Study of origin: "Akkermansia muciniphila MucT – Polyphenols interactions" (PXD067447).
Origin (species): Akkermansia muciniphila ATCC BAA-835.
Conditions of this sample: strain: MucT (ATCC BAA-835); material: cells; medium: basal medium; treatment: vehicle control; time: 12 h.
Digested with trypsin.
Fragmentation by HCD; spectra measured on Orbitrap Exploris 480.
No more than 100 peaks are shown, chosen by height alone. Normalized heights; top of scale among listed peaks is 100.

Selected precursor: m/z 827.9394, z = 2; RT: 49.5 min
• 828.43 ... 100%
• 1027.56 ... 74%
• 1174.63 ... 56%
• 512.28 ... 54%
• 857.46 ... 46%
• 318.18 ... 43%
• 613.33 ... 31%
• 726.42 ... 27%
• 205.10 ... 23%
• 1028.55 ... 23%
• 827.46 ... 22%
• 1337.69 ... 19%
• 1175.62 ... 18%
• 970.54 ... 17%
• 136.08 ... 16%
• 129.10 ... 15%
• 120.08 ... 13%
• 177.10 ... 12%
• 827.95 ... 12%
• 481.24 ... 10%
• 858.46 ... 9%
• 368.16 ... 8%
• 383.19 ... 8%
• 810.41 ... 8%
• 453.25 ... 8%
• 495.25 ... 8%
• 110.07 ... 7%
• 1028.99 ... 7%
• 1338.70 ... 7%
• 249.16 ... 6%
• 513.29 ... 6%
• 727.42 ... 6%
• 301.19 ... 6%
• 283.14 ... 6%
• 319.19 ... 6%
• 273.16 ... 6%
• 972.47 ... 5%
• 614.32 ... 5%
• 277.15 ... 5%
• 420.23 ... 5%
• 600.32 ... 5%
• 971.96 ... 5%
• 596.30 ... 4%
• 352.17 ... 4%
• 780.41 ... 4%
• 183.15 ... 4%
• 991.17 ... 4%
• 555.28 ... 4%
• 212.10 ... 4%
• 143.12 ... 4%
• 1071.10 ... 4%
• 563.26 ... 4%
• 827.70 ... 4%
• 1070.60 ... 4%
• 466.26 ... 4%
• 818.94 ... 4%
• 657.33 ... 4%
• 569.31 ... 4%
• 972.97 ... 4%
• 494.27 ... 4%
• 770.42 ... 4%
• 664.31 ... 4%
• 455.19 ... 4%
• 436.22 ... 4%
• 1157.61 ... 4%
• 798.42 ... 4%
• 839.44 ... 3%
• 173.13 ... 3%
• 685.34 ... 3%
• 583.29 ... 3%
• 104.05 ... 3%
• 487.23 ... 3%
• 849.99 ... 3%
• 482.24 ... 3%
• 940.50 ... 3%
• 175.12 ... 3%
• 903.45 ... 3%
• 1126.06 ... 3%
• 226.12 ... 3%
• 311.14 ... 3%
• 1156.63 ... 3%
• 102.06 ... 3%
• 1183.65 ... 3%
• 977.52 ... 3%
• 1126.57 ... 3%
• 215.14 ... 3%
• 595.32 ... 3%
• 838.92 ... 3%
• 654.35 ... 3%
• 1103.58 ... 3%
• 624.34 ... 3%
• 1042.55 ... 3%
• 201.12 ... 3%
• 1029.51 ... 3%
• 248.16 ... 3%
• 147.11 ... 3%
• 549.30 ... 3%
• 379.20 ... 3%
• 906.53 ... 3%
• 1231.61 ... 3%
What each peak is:
147.11 → y1 +K
301.19 → y3 +GP
512.28 → y5 +PN
613.33 → y6 +T
726.42 → y7 +L
857.46 → y8 +M
970.54 → y9 +L
1027.56 → y10 +G
1174.63 → y11 +F
1337.69 → y12 +Y
205.10 → b2 +GF
318.18 → b3 +L
481.24 → b4 +Y
685.34 → b6 +FG
798.42 → b7 +L
1042.55 → b9 +ML
129.10 → y1-H2O
495.25 → y5-NH3
595.32 → y6-H2O
596.30 → y6-NH3
839.44 → y8-H2O
420.23 → y8-H2O²⁺
1156.63 → y11-H2O
1157.61 → y11-NH3
780.41 → b7-H2O
177.10 → a2
453.25 → a4
770.42 → a7
818.94 → prec-H2O²⁺
212.10 → int. PN
215.14 → int. LT
249.16 → int. LY-CO
277.15 → int. LY
283.14 → int. YF-CO
311.14 → int. YF
368.16 → int. YFG
104.05 → imm. M
120.08 → imm. F
136.08 → imm. Y
482.24 → b4 M+1
513.29 → y5 M+1
727.42 → y7 M+1
858.46 → y8 M+1
1175.62 → y11 M+1
Best candidate: GFLYFGLMLTPNGPK
How sure: 99%
Other contenders: none in contention
Chemical formula: C80H119N17O19S
Theoretical neutral mass: 1653.8589 Da
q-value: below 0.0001
Neutral mass: 1653.864 Da